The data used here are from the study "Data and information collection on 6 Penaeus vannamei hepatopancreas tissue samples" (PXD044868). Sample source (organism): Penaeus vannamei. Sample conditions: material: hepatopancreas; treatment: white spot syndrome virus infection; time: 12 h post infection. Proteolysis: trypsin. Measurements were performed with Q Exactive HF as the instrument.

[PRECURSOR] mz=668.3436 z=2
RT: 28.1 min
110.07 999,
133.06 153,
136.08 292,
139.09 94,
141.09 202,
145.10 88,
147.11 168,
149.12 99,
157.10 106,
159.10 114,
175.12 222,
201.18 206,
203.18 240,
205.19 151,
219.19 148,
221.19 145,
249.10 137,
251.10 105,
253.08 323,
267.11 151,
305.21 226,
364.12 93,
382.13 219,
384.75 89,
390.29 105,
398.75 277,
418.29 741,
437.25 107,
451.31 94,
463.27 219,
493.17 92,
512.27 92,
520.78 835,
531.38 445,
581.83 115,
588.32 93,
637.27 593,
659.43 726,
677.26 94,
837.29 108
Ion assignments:
mz,ion
110.07,imm H
133.06,y1+
136.08,imm Y
249.10,int HE-H2O
267.11,int HE
364.12,int HED-H2O
382.13,int HED
390.29,a1+
398.75,b4++
418.29,b1+
463.27,b5++
512.27,b6-NH3++
520.78,b6++
531.38,b2+
659.43,b3+
677.26,y5+
Best candidate: (+304.21)-IIQHEDYN
Confidence: 99%
Lower-ranked matches: n/a
Chemical formula: C52[13C]7H90N15[15N]O19; Mass error: -3.5 ppm; Explained intensity: 59%; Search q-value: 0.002; Precursor neutral mass: 1334.673 Da